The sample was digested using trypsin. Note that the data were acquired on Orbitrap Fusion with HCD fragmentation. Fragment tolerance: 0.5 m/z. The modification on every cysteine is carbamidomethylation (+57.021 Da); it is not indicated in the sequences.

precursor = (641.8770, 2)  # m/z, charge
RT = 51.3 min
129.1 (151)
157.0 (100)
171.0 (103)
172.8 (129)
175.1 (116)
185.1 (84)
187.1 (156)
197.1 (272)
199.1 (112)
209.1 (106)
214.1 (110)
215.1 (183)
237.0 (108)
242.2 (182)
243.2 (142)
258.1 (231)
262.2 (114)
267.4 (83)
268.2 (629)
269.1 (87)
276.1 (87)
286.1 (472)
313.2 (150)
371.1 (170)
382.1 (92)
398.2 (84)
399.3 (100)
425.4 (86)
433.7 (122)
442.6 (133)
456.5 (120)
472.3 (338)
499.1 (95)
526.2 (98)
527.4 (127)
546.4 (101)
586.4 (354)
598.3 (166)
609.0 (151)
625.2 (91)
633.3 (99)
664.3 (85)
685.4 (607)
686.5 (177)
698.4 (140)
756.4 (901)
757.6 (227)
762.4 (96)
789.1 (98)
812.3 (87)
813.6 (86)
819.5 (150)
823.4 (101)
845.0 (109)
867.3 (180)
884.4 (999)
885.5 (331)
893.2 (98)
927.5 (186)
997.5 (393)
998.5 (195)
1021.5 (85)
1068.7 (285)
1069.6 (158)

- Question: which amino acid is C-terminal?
  Arginine (R).

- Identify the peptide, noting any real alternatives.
  LTALQAVNPTVR, confident

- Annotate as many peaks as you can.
  * 175.1 = y1
* 187.1 = a2
* 197.1 = b2-H2O
* 215.1 = b2
* 258.1 = a3
* 268.2 = b3-H2O
* 286.1 = b3
* 399.3 = b4
* 472.3 = y4
* 527.4 = b5
* 586.4 = y5
* 598.3 = b6
* 685.4 = y6
* 686.5 = y6 13C
* 756.4 = y7
* 757.6 = y7 13C
* 884.4 = y8
* 885.5 = y8 13C
* 997.5 = y9
* 998.5 = y9 13C
* 1068.7 = y10
* 1069.6 = y10 13C